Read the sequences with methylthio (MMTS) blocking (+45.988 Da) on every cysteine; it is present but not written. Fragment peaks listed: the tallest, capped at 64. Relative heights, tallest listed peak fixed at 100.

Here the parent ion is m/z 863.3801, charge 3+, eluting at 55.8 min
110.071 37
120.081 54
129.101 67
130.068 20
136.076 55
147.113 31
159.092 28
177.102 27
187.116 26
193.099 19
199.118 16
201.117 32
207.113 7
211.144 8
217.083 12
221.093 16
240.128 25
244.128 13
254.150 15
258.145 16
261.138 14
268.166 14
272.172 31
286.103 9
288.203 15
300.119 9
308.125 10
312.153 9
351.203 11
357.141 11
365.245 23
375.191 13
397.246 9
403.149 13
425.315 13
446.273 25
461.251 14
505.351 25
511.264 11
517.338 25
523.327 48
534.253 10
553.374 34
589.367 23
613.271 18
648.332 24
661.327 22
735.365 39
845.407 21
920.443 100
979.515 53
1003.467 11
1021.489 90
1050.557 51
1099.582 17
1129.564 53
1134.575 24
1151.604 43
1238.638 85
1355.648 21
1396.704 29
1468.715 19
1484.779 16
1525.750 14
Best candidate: GYSCEYSSYPVATLTGQSSDASIR
Estimated confidence: strong, 90%
Other candidates: n/a
Modifications: only the fixed ones | Calculated mass: 2587.1207 Da | Mass error: -0.8 ppm | Explained intensity: 28% | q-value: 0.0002 | Neutral mass: 2587.118 Da | Residues the ladder does not order: G1-Y2, C4-T13, G16-Q17, S19-D20, A21-S22, I23-R24
Fragment matches:
y2: 288.20
y4: 446.27
y6: 648.33
y7: 735.37
y9: 920.44
y10: 1021.49
y11: 1134.58
b2: 221.09
b3: 308.13
y8-H2O: 845.41
y15-H2O: 1484.78
a2: 193.10
internal PVA: 268.17
imm(Y): 136.08

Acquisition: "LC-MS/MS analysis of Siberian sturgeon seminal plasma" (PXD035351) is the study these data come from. Material from Acipenser baerii was analysed. Conditions of this sample: material: seminal plasma; treatment: LH-RH injection. Digestion of the proteins employed trypsin. What were the spectra measured on? Orbitrap Exploris 480.